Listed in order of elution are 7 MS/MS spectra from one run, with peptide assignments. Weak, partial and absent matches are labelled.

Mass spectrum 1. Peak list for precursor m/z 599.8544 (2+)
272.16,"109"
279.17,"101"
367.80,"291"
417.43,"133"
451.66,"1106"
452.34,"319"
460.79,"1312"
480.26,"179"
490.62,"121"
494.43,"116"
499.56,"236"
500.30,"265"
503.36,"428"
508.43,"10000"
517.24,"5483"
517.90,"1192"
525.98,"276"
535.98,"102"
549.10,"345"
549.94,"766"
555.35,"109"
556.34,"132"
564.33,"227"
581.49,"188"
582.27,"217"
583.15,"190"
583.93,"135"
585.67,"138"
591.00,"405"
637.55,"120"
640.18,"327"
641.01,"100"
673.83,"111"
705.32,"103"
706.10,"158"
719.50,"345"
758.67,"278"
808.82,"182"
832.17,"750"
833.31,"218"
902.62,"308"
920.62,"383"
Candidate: [TMTpro]-STLINSLF (prob. 0.65)
Measured neutral mass: 1197.694 Da
Ion assignments:
272.16,"109" = ?
279.17,"101" = ?
367.80,"291" = ?
417.43,"133" = ?
451.66,"1106" = ?
452.34,"319" = ?
460.79,"1312" = ?
480.26,"179" = ?
490.62,"121" = ?
494.43,"116" = ?
499.56,"236" = ?
500.30,"265" = ?
503.36,"428" = ?
508.43,"10000" = ?
517.24,"5483" = ?
517.90,"1192" = ?
525.98,"276" = ?
535.98,"102" = ?
549.10,"345" = ?
549.94,"766" = ?
555.35,"109" = ?
556.34,"132" = ?
564.33,"227" = ?
581.49,"188" = ?
582.27,"217" = ?
583.15,"190" = ?
583.93,"135" = ?
585.67,"138" = ?
591.00,"405" = parent-H2O++
637.55,"120" = ?
640.18,"327" = ?
641.01,"100" = ?
673.83,"111" = ?
705.32,"103" = ?
706.10,"158" = ?
719.50,"345" = b4+
758.67,"278" = ?
808.82,"182" = ?
832.17,"750" = ?
833.31,"218" = ?
902.62,"308" = b6-H2O+
920.62,"383" = b6+

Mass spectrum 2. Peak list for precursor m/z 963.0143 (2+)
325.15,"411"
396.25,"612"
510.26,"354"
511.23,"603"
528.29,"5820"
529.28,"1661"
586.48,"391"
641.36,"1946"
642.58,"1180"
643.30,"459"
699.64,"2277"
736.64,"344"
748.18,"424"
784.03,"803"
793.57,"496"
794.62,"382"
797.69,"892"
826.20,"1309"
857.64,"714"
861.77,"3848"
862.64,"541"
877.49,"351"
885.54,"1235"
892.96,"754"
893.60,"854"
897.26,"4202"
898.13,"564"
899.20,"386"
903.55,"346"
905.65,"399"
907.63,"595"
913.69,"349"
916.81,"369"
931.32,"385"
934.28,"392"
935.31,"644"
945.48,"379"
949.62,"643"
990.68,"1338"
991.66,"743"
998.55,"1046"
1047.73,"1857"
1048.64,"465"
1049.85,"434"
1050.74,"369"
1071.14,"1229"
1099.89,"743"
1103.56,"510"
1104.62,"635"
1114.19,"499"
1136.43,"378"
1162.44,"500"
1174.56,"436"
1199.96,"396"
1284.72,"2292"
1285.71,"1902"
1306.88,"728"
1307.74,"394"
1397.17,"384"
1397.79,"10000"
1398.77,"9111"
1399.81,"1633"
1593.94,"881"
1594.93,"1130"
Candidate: [TMTpro]-LAM[Oxidation]QEFMILPVGAAN (prob. 0.45); [TMTpro]-LAMQEFM[Oxidation]ILPVGAAN (prob. 0.45)
The doubt is over which residue is modified.
Measured neutral mass: 1924.014 Da
Ion assignments for the leading candidate:
325.15,"411" = ?
396.25,"612" = ?
510.26,"354" = y6-H2O+
511.23,"603" = y6-NH3+
528.29,"5820" = y6+
529.28,"1661" = y6+ 13C
586.48,"391" = ?
641.36,"1946" = y7+
642.58,"1180" = ?
643.30,"459" = ?
699.64,"2277" = ?
736.64,"344" = ?
748.18,"424" = ?
784.03,"803" = ?
793.57,"496" = ?
794.62,"382" = ?
797.69,"892" = ?
826.20,"1309" = ?
857.64,"714" = ?
861.77,"3848" = ?
862.64,"541" = ?
877.49,"351" = ?
885.54,"1235" = y9+
892.96,"754" = ?
893.60,"854" = b5+
897.26,"4202" = ?
898.13,"564" = ?
899.20,"386" = ?
903.55,"346" = ?
905.65,"399" = ?
907.63,"595" = ?
913.69,"349" = ?
916.81,"369" = ?
931.32,"385" = ?
934.28,"392" = ?
935.31,"644" = ?
945.48,"379" = ?
949.62,"643" = ?
990.68,"1338" = ?
991.66,"743" = ?
998.55,"1046" = ?
1047.73,"1857" = ?
1048.64,"465" = ?
1049.85,"434" = ?
1050.74,"369" = ?
1071.14,"1229" = ?
1099.89,"743" = ?
1103.56,"510" = ?
1104.62,"635" = ?
1114.19,"499" = ?
1136.43,"378" = ?
1162.44,"500" = ?
1174.56,"436" = ?
1199.96,"396" = ?
1284.72,"2292" = b8+
1285.71,"1902" = b8+ 13C
1306.88,"728" = ?
1307.74,"394" = ?
1397.17,"384" = ?
1397.79,"10000" = b9+
1398.77,"9111" = b9+ 13C
1399.81,"1633" = ?
1593.94,"881" = b11+
1594.93,"1130" = ?

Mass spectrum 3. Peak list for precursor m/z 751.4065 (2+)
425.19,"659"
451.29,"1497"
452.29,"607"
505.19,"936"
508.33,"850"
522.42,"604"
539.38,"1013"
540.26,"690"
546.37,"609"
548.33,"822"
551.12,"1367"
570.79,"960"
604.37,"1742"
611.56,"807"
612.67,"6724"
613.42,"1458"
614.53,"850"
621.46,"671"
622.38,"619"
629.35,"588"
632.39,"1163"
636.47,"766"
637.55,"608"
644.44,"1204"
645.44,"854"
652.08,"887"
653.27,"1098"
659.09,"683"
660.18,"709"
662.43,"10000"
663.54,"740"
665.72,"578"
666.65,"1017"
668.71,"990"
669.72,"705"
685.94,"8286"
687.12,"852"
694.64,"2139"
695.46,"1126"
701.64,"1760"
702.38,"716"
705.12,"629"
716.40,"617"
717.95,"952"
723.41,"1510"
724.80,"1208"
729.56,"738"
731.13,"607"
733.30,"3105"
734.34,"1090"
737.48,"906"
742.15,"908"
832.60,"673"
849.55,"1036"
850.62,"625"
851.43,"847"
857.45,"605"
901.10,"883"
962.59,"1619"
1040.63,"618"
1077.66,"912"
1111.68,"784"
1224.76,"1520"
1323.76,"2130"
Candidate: [TMTpro]-LQVGFIDFVC[Carbamidomethyl] (prob. 0.90)
Mods: a TMTpro tag on the N-terminus and carbamidomethylation on C10; Share of listed intensity explained: 16%; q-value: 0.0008; Measured neutral mass: 1500.798 Da
Ion assignments:
425.19,"659" = y3+
451.29,"1497" = ?
452.29,"607" = ?
505.19,"936" = ?
508.33,"850" = ?
522.42,"604" = ?
539.38,"1013" = ?
540.26,"690" = y4+
546.37,"609" = b2+
548.33,"822" = ?
551.12,"1367" = ?
570.79,"960" = ?
604.37,"1742" = ?
611.56,"807" = ?
612.67,"6724" = ?
613.42,"1458" = ?
614.53,"850" = ?
621.46,"671" = ?
622.38,"619" = ?
629.35,"588" = ?
632.39,"1163" = ?
636.47,"766" = ?
637.55,"608" = ?
644.44,"1204" = ?
645.44,"854" = b3+
652.08,"887" = ?
653.27,"1098" = y5+
659.09,"683" = ?
660.18,"709" = ?
662.43,"10000" = ?
663.54,"740" = ?
665.72,"578" = ?
666.65,"1017" = ?
668.71,"990" = ?
669.72,"705" = ?
685.94,"8286" = ?
687.12,"852" = ?
694.64,"2139" = ?
695.46,"1126" = ?
701.64,"1760" = ?
702.38,"716" = b4+
705.12,"629" = ?
716.40,"617" = ?
717.95,"952" = ?
723.41,"1510" = ?
724.80,"1208" = ?
729.56,"738" = ?
731.13,"607" = ?
733.30,"3105" = ?
734.34,"1090" = ?
737.48,"906" = ?
742.15,"908" = ?
832.60,"673" = b5-NH3+
849.55,"1036" = b5+
850.62,"625" = b5+ 13C
851.43,"847" = ?
857.45,"605" = y7+
901.10,"883" = ?
962.59,"1619" = b6+
1040.63,"618" = ?
1077.66,"912" = b7+
1111.68,"784" = ?
1224.76,"1520" = b8+
1323.76,"2130" = b9+

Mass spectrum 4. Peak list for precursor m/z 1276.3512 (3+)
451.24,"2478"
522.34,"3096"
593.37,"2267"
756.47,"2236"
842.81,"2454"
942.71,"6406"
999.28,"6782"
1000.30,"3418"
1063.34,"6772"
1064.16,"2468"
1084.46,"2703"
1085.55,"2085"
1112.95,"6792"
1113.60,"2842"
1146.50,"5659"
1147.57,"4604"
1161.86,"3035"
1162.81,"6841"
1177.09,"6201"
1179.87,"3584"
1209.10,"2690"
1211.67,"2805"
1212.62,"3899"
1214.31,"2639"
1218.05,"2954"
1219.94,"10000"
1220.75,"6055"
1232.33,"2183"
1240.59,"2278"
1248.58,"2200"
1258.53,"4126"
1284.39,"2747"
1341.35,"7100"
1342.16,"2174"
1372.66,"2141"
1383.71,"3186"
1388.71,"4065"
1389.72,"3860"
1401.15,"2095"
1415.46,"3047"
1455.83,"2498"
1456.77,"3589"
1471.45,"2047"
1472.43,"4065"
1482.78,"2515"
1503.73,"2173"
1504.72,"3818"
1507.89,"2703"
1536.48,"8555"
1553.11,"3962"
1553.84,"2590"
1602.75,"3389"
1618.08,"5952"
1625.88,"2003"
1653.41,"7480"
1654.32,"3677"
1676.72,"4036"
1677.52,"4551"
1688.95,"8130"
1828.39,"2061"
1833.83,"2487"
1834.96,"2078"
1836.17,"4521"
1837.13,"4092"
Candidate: [TMTpro]-GLPQLGTLGAGN[Deamidated]HYAEIQVVDEIFNEYAAK[TMTpro] (prob. 0.45); [TMTpro]-GLPQLGTLGAGNHYAEIQ[Deamidated]VVDEIFNEYAAK[TMTpro] (prob. 0.30); [TMTpro]-GLPQLGTLGAGNHYAEIQVVDEIFN[Deamidated]EYAAK[TMTpro] (prob. 0.10)
The doubt is over which residue is modified.
Measured neutral mass: 3826.032 Da
Ion assignments for the leading candidate:
451.24,"2478" = y1+
522.34,"3096" = y2+
593.37,"2267" = y3+
756.47,"2236" = y4+
842.81,"2454" = b14++
942.71,"6406" = b16++
999.28,"6782" = y6+ or b17++
1000.30,"3418" = ?
1063.34,"6772" = b18++
1064.16,"2468" = ?
1084.46,"2703" = b8+
1085.55,"2085" = b8+ 13C
1112.95,"6792" = b19++
1113.60,"2842" = ?
1146.50,"5659" = y7+
1147.57,"4604" = y7+ 13C
1161.86,"3035" = ?
1162.81,"6841" = b20++
1177.09,"6201" = ?
1179.87,"3584" = ?
1209.10,"2690" = ?
1211.67,"2805" = ?
1212.62,"3899" = b10+
1214.31,"2639" = ?
1218.05,"2954" = ?
1219.94,"10000" = b21++
1220.75,"6055" = ?
1232.33,"2183" = ?
1240.59,"2278" = ?
1248.58,"2200" = ?
1258.53,"4126" = ?
1284.39,"2747" = b22++
1341.35,"7100" = b23++
1342.16,"2174" = ?
1372.66,"2141" = y22++
1383.71,"3186" = ?
1388.71,"4065" = y9+
1389.72,"3860" = y9+ 13C
1401.15,"2095" = ?
1415.46,"3047" = ?
1455.83,"2498" = ?
1456.77,"3589" = ?
1471.45,"2047" = b25++
1472.43,"4065" = ?
1482.78,"2515" = ?
1503.73,"2173" = y10+
1504.72,"3818" = ?
1507.89,"2703" = y25++
1536.48,"8555" = b26++
1553.11,"3962" = ?
1553.84,"2590" = ?
1602.75,"3389" = y11+
1618.08,"5952" = b27++
1625.88,"2003" = ?
1653.41,"7480" = b28++
1654.32,"3677" = ?
1676.72,"4036" = y28++
1677.52,"4551" = ?
1688.95,"8130" = b29++
1828.39,"2061" = ?
1833.83,"2487" = ?
1834.96,"2078" = ?
1836.17,"4521" = ?
1837.13,"4092" = ?

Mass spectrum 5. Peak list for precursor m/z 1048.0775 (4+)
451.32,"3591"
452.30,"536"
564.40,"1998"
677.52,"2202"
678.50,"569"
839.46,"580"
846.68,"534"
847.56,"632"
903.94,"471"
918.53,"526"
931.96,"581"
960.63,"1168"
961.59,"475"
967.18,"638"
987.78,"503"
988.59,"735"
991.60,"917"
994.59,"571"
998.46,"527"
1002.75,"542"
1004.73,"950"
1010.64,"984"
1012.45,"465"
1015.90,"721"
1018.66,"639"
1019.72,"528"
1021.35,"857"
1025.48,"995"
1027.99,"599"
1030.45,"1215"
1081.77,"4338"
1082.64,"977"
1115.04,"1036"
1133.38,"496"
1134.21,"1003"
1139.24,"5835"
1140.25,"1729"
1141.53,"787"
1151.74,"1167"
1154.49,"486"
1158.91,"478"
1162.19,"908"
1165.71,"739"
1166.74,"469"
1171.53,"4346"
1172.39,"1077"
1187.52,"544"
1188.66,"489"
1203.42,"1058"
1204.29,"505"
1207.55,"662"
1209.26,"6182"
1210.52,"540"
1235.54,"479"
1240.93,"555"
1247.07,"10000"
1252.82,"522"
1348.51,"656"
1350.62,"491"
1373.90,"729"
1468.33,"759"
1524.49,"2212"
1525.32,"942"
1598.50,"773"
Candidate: [TMTpro]-EINLQDIK[TMTpro]EDLELDPEENSTLFM[Oxidation]GILIK[TMTpro] with an M+1 precursor (prob. 0.80); [TMTpro]-EINLQDIK[TMTpro]EDLELDPEEN[Deamidated]STLFM[Oxidation]GILIK[TMTpro] (prob. 0.05)
Measured neutral mass: 4188.281 Da (M+1 peak)
Ion assignments for the leading candidate:
451.32,"3591" = y1+
452.30,"536" = y1+ 13C
564.40,"1998" = y2+
677.52,"2202" = y3+
678.50,"569" = ?
839.46,"580" = ?
846.68,"534" = b9++
847.56,"632" = y5+
903.94,"471" = ?
918.53,"526" = ?
931.96,"581" = ?
960.63,"1168" = b11++
961.59,"475" = ?
967.18,"638" = ?
987.78,"503" = ?
988.59,"735" = ?
991.60,"917" = ?
994.59,"571" = y6+
998.46,"527" = ?
1002.75,"542" = ?
1004.73,"950" = ?
1010.64,"984" = ?
1012.45,"465" = ?
1015.90,"721" = ?
1018.66,"639" = ?
1019.72,"528" = ?
1021.35,"857" = ?
1025.48,"995" = b12++
1027.99,"599" = ?
1030.45,"1215" = ?
1081.77,"4338" = b13++
1082.64,"977" = ?
1115.04,"1036" = ?
1133.38,"496" = ?
1134.21,"1003" = ?
1139.24,"5835" = b14++ or y24+++
1140.25,"1729" = ?
1141.53,"787" = y7+
1151.74,"1167" = ?
1154.49,"486" = ?
1158.91,"478" = ?
1162.19,"908" = ?
1165.71,"739" = ?
1166.74,"469" = ?
1171.53,"4346" = ?
1172.39,"1077" = ?
1187.52,"544" = ?
1188.66,"489" = ?
1203.42,"1058" = ?
1204.29,"505" = ?
1207.55,"662" = ?
1209.26,"6182" = ?
1210.52,"540" = ?
1235.54,"479" = ?
1240.93,"555" = ?
1247.07,"10000" = ?
1252.82,"522" = ?
1348.51,"656" = ?
1350.62,"491" = ?
1373.90,"729" = b18++
1468.33,"759" = ?
1524.49,"2212" = b21++
1525.32,"942" = ?
1598.50,"773" = ?

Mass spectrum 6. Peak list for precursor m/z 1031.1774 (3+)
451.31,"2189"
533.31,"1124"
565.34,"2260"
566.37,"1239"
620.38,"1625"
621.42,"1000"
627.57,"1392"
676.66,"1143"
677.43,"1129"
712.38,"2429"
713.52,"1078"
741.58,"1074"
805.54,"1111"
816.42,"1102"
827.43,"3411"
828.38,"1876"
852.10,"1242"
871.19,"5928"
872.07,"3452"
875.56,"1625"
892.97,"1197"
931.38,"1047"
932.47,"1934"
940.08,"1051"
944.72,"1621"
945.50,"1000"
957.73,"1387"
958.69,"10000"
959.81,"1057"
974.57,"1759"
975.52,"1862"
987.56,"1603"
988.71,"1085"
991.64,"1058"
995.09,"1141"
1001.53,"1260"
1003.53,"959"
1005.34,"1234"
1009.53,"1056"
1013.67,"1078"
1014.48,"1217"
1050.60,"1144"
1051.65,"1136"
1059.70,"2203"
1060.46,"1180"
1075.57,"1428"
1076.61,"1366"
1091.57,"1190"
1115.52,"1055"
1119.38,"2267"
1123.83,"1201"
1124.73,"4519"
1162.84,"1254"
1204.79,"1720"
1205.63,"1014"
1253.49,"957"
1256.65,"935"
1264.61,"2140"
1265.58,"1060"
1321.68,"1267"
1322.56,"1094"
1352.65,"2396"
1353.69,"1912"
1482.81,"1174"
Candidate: [TMTpro]-N[Deamidated]LSPSASQYVEQMFETFDFNK[TMTpro] (prob. 0.95)
Mods: a TMTpro tag on the N-terminus, deamidation on N1 and a TMTpro tag on K21; Share of listed intensity explained: 37%; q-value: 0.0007; Measured neutral mass: 3090.510 Da
Ion assignments:
451.31,"2189" = y1+
533.31,"1124" = b2+
565.34,"2260" = y2+
566.37,"1239" = ?
620.38,"1625" = b3+
621.42,"1000" = ?
627.57,"1392" = ?
676.66,"1143" = ?
677.43,"1129" = ?
712.38,"2429" = y3+
713.52,"1078" = y3+ 13C
741.58,"1074" = b11++
805.54,"1111" = b12++
816.42,"1102" = ?
827.43,"3411" = y4+
828.38,"1876" = y4+ 13C
852.10,"1242" = ?
871.19,"5928" = b13++
872.07,"3452" = ?
875.56,"1625" = b6+
892.97,"1197" = ?
931.38,"1047" = ?
932.47,"1934" = ?
940.08,"1051" = ?
944.72,"1621" = b14++
945.50,"1000" = ?
957.73,"1387" = ?
958.69,"10000" = ?
959.81,"1057" = ?
974.57,"1759" = y5+
975.52,"1862" = ?
987.56,"1603" = ?
988.71,"1085" = ?
991.64,"1058" = ?
995.09,"1141" = ?
1001.53,"1260" = y13++
1003.53,"959" = ?
1005.34,"1234" = ?
1009.53,"1056" = ?
1013.67,"1078" = ?
1014.48,"1217" = ?
1050.60,"1144" = b16-H2O++
1051.65,"1136" = ?
1059.70,"2203" = b16++
1060.46,"1180" = ?
1075.57,"1428" = y6+
1076.61,"1366" = ?
1091.57,"1190" = ?
1115.52,"1055" = ?
1119.38,"2267" = ?
1123.83,"1201" = ?
1124.73,"4519" = ?
1162.84,"1254" = ?
1204.79,"1720" = ?
1205.63,"1014" = ?
1253.49,"957" = ?
1256.65,"935" = ?
1264.61,"2140" = ?
1265.58,"1060" = ?
1321.68,"1267" = ?
1322.56,"1094" = ?
1352.65,"2396" = b10+
1353.69,"1912" = b10+ 13C
1482.81,"1174" = y9+

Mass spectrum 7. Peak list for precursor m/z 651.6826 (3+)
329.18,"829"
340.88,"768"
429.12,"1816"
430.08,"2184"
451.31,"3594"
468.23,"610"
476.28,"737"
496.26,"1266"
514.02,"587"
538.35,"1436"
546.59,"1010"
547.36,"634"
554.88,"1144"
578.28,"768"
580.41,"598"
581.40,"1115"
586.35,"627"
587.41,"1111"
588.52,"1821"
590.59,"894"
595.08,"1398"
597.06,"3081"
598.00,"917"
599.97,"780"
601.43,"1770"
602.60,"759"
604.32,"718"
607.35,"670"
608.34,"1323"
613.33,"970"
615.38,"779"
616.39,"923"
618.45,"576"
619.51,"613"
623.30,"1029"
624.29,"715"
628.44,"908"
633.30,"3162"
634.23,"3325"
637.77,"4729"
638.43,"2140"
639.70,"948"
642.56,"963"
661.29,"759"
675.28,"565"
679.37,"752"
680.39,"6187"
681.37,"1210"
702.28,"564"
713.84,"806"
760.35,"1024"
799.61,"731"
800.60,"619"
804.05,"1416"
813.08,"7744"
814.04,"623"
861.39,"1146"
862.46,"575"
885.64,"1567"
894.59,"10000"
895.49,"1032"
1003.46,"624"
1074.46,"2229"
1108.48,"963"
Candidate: [TMTpro]-YLVPSDLTVGQFYF (prob. 0.90)
Mods: a TMTpro tag on the N-terminus; Share of listed intensity explained: 47%; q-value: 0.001; Measured neutral mass: 1952.026 Da
Ion assignments:
329.18,"829" = y2+
340.88,"768" = ?
429.12,"1816" = ?
430.08,"2184" = ?
451.31,"3594" = ?
468.23,"610" = b1+
476.28,"737" = y3+
496.26,"1266" = ?
514.02,"587" = ?
538.35,"1436" = ?
546.59,"1010" = ?
547.36,"634" = ?
554.88,"1144" = ?
578.28,"768" = ?
580.41,"598" = ?
581.40,"1115" = b2+
586.35,"627" = ?
587.41,"1111" = ?
588.52,"1821" = b8-H2O++
590.59,"894" = ?
595.08,"1398" = ?
597.06,"3081" = b8++
598.00,"917" = ?
599.97,"780" = ?
601.43,"1770" = ?
602.60,"759" = ?
604.32,"718" = y4+
607.35,"670" = ?
608.34,"1323" = ?
613.33,"970" = ?
615.38,"779" = ?
616.39,"923" = ?
618.45,"576" = ?
619.51,"613" = ?
623.30,"1029" = ?
624.29,"715" = ?
628.44,"908" = ?
633.30,"3162" = ?
634.23,"3325" = ?
637.77,"4729" = b9-H2O++
638.43,"2140" = ?
639.70,"948" = ?
642.56,"963" = ?
661.29,"759" = y5+
675.28,"565" = b10++
679.37,"752" = ?
680.39,"6187" = b3+
681.37,"1210" = b3+ 13C
702.28,"564" = ?
713.84,"806" = ?
760.35,"1024" = y6+
799.61,"731" = ?
800.60,"619" = ?
804.05,"1416" = b12-H2O++
813.08,"7744" = b12++
814.04,"623" = ?
861.39,"1146" = y7+
862.46,"575" = y7+ 13C
885.64,"1567" = b13-H2O++
894.59,"10000" = b13++
895.49,"1032" = ?
1003.46,"624" = ?
1074.46,"2229" = ?
1108.48,"963" = ?

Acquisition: Organism: Homo sapiens. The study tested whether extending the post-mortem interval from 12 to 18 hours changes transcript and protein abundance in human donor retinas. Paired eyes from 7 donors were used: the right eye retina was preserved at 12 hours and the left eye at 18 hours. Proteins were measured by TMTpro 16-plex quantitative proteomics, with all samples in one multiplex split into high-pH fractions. Sample conditions: material: retina (macular punch inferior to fovea); mixed in multiplex: post-mortem interval 12 h and 18 h, 7 donors; fraction: high pH fraction 30% acetonitrile. The peptides result from digestion with trypsin. Instrument and fragmentation method: Orbitrap Eclipse, CID. Fragment tolerance: 0.5 m/z.